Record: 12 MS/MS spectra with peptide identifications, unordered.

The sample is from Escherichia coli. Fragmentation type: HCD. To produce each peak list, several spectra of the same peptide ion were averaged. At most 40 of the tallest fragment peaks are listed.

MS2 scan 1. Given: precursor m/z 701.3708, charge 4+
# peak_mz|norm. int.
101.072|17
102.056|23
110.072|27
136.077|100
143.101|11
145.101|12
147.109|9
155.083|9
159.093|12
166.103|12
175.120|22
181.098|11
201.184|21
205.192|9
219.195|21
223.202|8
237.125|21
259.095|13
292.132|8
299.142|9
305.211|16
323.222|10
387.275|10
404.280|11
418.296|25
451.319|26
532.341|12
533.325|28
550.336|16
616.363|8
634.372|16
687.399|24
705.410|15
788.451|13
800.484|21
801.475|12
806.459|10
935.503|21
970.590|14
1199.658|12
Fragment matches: y1 = 175.120 | y3 = 387.275 | y4 = 550.336 | y5 = 687.399 | y6 = 800.484 | y8 = 970.590 | y10 = 1199.658 | b1 = 418.296 | b2 = 533.325 | b3 = 634.372 | b4 = 705.410 | b5 = 806.459 | b6 = 935.503 | b3-H2O = 616.363 | b5-H2O = 788.451 | int(YQ) = 292.132 | Q immonium = 101.072 | E immonium = 102.056 | H immonium = 110.072 | Y immonium = 136.077 | intact tag = 305.211 | y6 iso1 = 801.475
Possible identities: {"(itraq8)-IDTATELTYYQNDGILHYVIR": "firm, 99%"}
Chemical formula: C120[13C]7H196N31[15N]O39
Order not fixed by the main ion series: L7-Q11, N12-D13, G14-I15, V19-I20

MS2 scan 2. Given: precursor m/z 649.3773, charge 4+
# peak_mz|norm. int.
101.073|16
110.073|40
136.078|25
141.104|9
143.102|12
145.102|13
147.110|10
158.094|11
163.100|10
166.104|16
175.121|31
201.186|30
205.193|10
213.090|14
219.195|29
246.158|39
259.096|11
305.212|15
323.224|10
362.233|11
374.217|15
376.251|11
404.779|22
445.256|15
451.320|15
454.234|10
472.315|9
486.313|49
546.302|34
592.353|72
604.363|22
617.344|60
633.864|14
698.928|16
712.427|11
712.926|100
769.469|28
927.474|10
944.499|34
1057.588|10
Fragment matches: y1 = 175.121 | y2 = 246.158 | y4 = 374.217 | y5 = 445.256 | y6 = 546.302 | y7 = 617.344 | y11 = 944.499 | y12 = 1057.588 | b1 = 376.251 | b2++ = 404.779 | b3++ = 486.313 | b5++ = 592.353 | b7++ = 712.926 | b8++ = 769.469 | y1-NH3 = 158.094 | y11-NH3 = 927.474 | int(PD) = 213.090 | int(PDLQ) = 454.234 | Q immonium = 101.073 | Y immonium = 136.078 | intact tag = 305.212
Possible identities: {"(itraq8)-AK(itraq8)YPDLQIIGGNVATAAGAR": "firm, 99%"}
Chemical formula: C101[13C]14H192N32[15N]2O33
Order not fixed by the main ion series: P4-D5, L6-Q7, G10-V13, A17-G18

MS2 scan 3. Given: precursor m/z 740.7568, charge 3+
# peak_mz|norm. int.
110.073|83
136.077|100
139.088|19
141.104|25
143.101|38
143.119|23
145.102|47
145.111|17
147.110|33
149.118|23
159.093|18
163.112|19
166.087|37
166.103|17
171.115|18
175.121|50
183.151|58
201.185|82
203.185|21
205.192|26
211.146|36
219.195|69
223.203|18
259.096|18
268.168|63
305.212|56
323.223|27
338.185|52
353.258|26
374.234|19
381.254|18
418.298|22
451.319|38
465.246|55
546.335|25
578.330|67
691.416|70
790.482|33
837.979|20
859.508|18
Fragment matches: y1 = 166.087 | y5 = 546.335 | b1 = 465.246 | b2 = 578.330 | b3 = 691.416 | b4 = 790.482 | b9++ = 837.979 | b5-H2O = 859.508 | int(PLG) = 268.168 | int(PLGL) = 381.254 | Y immonium = 136.077 | intact tag = 305.212
Possible identities: {"(itraq8)-C(cam)LLVSYSDK(itraq8)PLGLF": "good, 90%"}
Chemical formula: C89[13C]14H166N22[15N]2O27S
Order not fixed by the main ion series: S5-K9, P10-L13

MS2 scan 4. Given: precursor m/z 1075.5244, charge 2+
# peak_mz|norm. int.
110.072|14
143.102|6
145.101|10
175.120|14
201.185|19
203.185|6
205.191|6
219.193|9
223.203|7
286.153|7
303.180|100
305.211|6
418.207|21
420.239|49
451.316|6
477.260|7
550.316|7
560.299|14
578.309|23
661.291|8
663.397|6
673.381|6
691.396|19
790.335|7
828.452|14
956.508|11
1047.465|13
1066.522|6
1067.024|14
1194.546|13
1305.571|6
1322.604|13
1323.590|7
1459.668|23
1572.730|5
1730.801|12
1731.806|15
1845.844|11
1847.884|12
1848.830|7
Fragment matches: y1 = 175.120 | y2 = 303.180 | y3 = 418.207 | y5 = 661.291 | y6 = 790.335 | y9 = 1047.465 | y10 = 1194.546 | y11 = 1322.604 | y12 = 1459.668 | y13 = 1572.730 | y15 = 1730.801 | b1 = 420.239 | b2 = 477.260 | b3 = 578.309 | b4 = 691.396 | b5 = 828.452 | b6 = 956.508 | b14 = 1847.884 | y2-NH3 = 286.153 | y11-NH3 = 1305.571 | b3-H2O = 560.299 | b4-H2O = 673.381 | a3 = 550.316 | a4 = 663.397 | prec-H2O++ = 1066.522 | prec-NH3++ = 1067.024 | H immonium = 110.072 | intact tag = 305.211 | y11 iso1 = 1323.590 | y15 iso1 = 1731.806
Possible identities: {"(itraq8)-DGTIHQFSAVEQDDQR": "firm, 99%"}
Chemical formula: C83[13C]7H140N27[15N]O33
Order not fixed by the main ion series: S8-V10, Q12-D13

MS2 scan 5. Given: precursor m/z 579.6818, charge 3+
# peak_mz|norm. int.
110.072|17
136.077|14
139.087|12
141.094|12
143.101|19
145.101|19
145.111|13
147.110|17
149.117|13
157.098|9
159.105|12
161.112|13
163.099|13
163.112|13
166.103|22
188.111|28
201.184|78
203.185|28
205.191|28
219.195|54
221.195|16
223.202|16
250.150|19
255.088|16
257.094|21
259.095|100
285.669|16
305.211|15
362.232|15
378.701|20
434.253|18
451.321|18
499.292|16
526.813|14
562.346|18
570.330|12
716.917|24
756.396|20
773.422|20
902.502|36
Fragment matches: y1 = 451.321 | b1 = 434.253 | b4++ = 526.813 | b5++ = 562.346 | Y immonium = 136.077 | intact tag = 305.211
Possible identities: {"(itraq8)-EK(itraq8)GEAYK(itraq8)": "good, 90%"}
Chemical formula: C57[13C]21H129N18[15N]3O22
Order not fixed by the main ion series: K2-E4

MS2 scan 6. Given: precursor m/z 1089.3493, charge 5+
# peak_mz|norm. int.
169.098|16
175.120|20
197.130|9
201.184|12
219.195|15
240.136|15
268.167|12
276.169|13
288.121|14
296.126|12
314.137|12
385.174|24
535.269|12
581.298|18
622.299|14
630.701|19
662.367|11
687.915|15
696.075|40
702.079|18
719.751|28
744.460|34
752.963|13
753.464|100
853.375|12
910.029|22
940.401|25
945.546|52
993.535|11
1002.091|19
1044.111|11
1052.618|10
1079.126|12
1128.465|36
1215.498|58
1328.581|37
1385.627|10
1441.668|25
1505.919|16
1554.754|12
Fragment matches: y1 = 175.120 | y2 = 276.169 | y4 = 535.269 | y5 = 622.299 | y7 = 853.375 | y8 = 940.401 | y10 = 1128.465 | y11 = 1215.498 | y12 = 1328.581 | y13 = 1441.668 | y14 = 1554.754 | b9 = 1505.919 | b9++ = 753.464 | b12++ = 910.029 | b13++ = 945.546 | b14++ = 1002.091 | b15++ = 1052.618 | b8-H2O++ = 687.915 | b9-H2O++ = 744.460 | b15-NH3++ = 1044.111 | b16-H2O++ = 1079.126 | int(PA) = 169.098 | int(PAA) = 240.136 | int(AES) = 288.121 | int(PSE-H2O) = 296.126 | int(PSE) = 314.137 | int(PSEA) = 385.174
Possible identities: {"(itraq8)-AK(itraq8)PLAESSIPSEALTAVSEALPAATADDDDSQQLLLSGMSC(cam)ASC(cam)VTR": "good, 90%"}
Chemical formula: C214[13C]14H381N61[15N]2O83S3
Order not fixed by the main ion series: A1-I9, P10-E12, A16-Q33, G38-M39, C41-A42, C44-V45

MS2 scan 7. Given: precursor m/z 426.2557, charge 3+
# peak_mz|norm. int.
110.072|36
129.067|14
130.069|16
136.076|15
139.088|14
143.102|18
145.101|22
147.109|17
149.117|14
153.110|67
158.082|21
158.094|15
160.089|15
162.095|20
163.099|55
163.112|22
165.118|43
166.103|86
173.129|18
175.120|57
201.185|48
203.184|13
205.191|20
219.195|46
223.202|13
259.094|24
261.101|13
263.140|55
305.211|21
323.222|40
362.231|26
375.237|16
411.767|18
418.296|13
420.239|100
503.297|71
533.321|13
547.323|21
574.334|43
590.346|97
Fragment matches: y1 = 175.120 | y3 = 375.237 | y5 = 503.297 | y6 = 574.334 | b1 = 420.239 | b2 = 533.321 | b3 = 590.346 | y1-NH3 = 158.094 | intact tag = 305.211
Possible identities: {"(itraq8)-DLGLAGASLR": "firm, 99%"}
Chemical formula: C48[13C]7H97N16[15N]O17
Order not fixed by the main ion series: G6-A7, S8-L9

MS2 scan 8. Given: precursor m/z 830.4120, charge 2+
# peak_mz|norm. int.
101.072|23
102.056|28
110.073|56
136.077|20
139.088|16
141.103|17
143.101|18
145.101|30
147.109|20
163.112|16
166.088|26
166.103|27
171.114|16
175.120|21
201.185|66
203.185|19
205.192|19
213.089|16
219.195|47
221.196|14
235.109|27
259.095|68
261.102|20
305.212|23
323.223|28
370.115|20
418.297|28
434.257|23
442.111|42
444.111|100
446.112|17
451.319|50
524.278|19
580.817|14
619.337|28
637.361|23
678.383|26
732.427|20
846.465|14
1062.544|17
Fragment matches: y1 = 166.088 | b1 = 434.257 | b3 = 619.337 | b4 = 732.427 | b5 = 846.465 | b7 = 1062.544 | Q immonium = 101.072 | E immonium = 102.056 | intact tag = 305.212
Possible identities: {"(itraq8)-EQGLNSEN(deam)FVAF": "good, 90%"}
Chemical formula: C67[13C]7H110N17[15N]O25
Order not fixed by the main ion series: Q2-G3, S6-E7, N8-A11

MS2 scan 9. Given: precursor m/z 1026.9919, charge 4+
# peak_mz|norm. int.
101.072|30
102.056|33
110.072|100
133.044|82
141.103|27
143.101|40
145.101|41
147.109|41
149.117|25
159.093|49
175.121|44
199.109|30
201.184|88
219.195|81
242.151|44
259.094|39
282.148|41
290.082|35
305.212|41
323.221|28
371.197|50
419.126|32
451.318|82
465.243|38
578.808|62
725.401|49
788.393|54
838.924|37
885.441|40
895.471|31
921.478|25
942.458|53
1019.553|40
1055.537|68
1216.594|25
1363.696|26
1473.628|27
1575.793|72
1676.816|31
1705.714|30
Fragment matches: y1 = 175.121 | y7 = 1216.594 | y8 = 1363.696 | y10 = 1575.793 | y10++ = 788.393 | y11 = 1676.816 | y11++ = 838.924 | y12++ = 895.471 | b1 = 465.243 | b3 = 725.401 | b4 = 885.441 | b5 = 942.458 | b6 = 1055.537 | b9 = 1473.628 | int(PTTA) = 371.197 | int(C(cam)EE) = 419.126 | Q immonium = 101.072 | E immonium = 102.056 | C(cam) immonium = 133.044 | intact tag = 305.212
Possible identities: {"(itraq8)-C(cam)IFC(cam)GLC(cam)EEAC(cam)PTTAIQLTPDFEMGEYK(itraq8)R": "good, 90%"}
Chemical formula: C163[13C]14H278N44[15N]2O55S5
Order not fixed by the main ion series: I2-F3, C7-E9, A10-Q17, P20-D21, E23-K28

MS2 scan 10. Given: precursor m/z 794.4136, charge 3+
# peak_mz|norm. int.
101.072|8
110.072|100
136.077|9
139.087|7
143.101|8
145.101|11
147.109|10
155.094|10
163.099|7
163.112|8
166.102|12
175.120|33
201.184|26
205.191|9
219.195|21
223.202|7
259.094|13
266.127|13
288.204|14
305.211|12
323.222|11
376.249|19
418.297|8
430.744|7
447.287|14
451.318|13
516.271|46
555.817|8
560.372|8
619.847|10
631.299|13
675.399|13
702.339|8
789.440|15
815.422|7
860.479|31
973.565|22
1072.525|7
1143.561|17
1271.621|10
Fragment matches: y1 = 175.120 | y4 = 516.271 | y5 = 631.299 | y6 = 702.339 | y7 = 815.422 | y9 = 1072.525 | y10 = 1143.561 | y11 = 1271.621 | b1 = 376.249 | b2 = 447.287 | b3 = 560.372 | b4 = 675.399 | b5 = 789.440 | b6 = 860.479 | b7 = 973.565 | b8++ = 555.817 | b9++ = 619.847 | int(HQ) = 266.127 | Q immonium = 101.072 | H immonium = 110.072 | intact tag = 305.211
Possible identities: {"(itraq8)-AAIDNAIHQAQELAN(deam)GFHR": "firm, 99%"}
Chemical formula: C96[13C]7H161N32[15N]O32
Order not fixed by the main ion series: Q11-E12, G16-H18

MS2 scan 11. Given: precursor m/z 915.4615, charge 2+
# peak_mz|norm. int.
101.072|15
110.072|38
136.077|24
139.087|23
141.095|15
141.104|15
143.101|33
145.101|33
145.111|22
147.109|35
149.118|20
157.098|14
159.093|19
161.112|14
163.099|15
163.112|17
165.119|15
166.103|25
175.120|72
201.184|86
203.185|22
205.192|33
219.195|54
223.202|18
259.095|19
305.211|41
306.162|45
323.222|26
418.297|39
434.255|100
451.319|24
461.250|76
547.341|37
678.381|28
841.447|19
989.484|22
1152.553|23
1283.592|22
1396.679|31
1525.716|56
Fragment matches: y1 = 175.120 | y4 = 461.250 | y8 = 989.484 | y9 = 1152.553 | y10 = 1283.592 | y11 = 1396.679 | b1 = 434.255 | b2 = 547.341 | b3 = 678.381 | b4 = 841.447 | Y immonium = 136.077 | W immonium = 159.093 | intact tag = 305.211
Possible identities: {"(itraq8)-ELMYWNLDNTAR": "firm, 99%"}
Chemical formula: C74[13C]7H124N21[15N]O24S
Order not fixed by the main ion series: W5-D8, N9-A11

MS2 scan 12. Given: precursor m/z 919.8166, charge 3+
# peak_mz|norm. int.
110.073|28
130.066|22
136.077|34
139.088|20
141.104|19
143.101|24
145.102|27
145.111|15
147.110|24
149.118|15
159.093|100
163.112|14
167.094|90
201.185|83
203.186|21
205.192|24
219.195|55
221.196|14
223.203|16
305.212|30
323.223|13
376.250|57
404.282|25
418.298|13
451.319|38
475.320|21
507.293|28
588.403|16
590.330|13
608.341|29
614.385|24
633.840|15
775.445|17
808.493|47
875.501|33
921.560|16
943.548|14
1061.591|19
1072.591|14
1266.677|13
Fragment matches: y8 = 1266.677 | y8++ = 633.840 | b1 = 376.250 | b2 = 507.293 | b3 = 608.341 | b6 = 875.501 | b7 = 1061.591 | b3-H2O = 590.330 | H immonium = 110.073 | Y immonium = 136.077 | W immonium = 159.093 | intact tag = 305.212
Possible identities: {"(itraq8)-AMTPVAWWMLHEETVYK(itraq8)G": "good, 90%"}
Chemical formula: C114[13C]14H193N29[15N]2O32S2
Order not fixed by the main ion series: P4-A6, W8-L10, H11-G18